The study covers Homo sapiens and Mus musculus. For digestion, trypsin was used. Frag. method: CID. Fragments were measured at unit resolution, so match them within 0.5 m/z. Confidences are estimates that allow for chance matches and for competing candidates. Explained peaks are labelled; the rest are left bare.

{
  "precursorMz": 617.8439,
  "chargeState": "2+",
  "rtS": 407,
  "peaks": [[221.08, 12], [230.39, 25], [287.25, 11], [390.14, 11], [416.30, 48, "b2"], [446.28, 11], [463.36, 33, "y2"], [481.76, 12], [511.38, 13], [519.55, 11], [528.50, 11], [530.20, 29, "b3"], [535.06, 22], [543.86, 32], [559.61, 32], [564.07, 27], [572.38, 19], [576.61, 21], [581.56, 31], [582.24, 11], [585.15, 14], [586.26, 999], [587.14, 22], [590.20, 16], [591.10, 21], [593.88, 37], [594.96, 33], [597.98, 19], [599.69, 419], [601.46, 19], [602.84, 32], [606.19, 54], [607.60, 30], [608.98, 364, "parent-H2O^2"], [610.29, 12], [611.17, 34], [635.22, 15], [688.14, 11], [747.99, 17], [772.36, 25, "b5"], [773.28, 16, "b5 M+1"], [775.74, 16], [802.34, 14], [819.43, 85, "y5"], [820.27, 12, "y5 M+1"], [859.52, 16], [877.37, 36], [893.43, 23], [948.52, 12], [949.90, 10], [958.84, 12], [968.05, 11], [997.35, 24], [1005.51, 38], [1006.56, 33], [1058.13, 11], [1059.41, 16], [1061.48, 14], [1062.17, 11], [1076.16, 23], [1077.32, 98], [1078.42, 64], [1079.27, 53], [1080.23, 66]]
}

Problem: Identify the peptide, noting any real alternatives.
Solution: [+229.1629]-GENQNSK[+229.1629]
Probability correct: 90%
Lower-ranked matches: none found

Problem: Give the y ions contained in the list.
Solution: y2 and y5.